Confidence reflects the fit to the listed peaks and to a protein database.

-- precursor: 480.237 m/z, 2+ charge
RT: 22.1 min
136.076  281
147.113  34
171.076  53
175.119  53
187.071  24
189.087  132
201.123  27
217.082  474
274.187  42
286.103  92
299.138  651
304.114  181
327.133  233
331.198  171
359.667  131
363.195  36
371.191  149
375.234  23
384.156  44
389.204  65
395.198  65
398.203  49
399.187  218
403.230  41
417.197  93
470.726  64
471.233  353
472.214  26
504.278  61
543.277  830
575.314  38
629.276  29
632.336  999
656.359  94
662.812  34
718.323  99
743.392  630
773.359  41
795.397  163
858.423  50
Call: TDSLPDPSK
Conf.: confident
Theoretical neutral mass: 958.4607 Da
Order taken from the database: P5-D6, P7-S8
Fragment matches:
ion	m/z
y1	147.113
a2	189.087
internal SL	201.123
b2	217.082
b3-18	286.103
b3	304.114
y3	331.198
y7-18(2+)	363.195
a4	389.204
b4-18	399.187
b4	417.197
parent-18(2+)	471.233
y5	543.277
b6	629.276
y6	656.359
y7	743.392
y8	858.423

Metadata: Note that fragmentation was by HCD. The peptides are synthetic standards.